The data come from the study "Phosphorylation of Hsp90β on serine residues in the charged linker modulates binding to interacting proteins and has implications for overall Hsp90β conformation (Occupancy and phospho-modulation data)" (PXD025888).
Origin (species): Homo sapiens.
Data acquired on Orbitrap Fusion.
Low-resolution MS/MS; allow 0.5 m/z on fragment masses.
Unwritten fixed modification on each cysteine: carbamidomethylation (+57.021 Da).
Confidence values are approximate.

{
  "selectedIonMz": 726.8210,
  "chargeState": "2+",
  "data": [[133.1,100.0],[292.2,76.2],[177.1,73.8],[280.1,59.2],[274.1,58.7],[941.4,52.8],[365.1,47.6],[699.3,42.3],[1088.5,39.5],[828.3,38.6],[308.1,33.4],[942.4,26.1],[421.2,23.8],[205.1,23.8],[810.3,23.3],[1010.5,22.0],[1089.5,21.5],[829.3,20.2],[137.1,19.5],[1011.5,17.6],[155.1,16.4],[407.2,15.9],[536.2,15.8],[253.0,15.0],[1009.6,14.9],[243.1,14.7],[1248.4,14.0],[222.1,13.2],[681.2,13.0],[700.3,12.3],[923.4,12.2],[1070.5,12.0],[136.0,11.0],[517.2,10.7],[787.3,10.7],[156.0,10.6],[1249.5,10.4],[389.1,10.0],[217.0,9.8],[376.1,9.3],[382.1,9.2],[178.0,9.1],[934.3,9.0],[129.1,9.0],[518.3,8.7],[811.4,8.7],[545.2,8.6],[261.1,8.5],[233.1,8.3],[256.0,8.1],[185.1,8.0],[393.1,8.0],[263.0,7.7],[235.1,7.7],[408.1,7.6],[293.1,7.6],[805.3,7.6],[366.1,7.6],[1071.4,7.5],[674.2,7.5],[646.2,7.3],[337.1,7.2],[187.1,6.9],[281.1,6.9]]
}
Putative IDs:
1. GFCFLEYEDHK[Label:13C(6)15N(2)] | 99%
Chemical formula: C60[13C]6H89N13[15N]2O20S; Mass error: +0.2 ppm; Measured neutral mass: 1451.627 Da; Residues the ladder does not order: G1-F2
Ions assigned: 155.1 = y1; 292.2 = y2; 407.2 = y3; 536.2 = y4; 699.3 = y5; 828.3 = y6; 941.4 = y7; 1088.5 = y8; 545.2 = y8^2; 1248.4 = y9; 205.1 = b2; 365.1 = b3; 137.1 = y1-18; 274.1 = y2-18; 389.1 = y3-18; 681.2 = y5-18; 810.3 = y6-18; 923.4 = y7-18; 1070.5 = y8-18; 187.1 = b2-18; 177.1 = a2; 337.1 = a3; 136.0 = immonium Y; 366.1 = b3 isotope; 700.3 = y5 isotope; 829.3 = y6 isotope; 942.4 = y7 isotope; 1089.5 = y8 isotope; 1249.5 = y9 isotope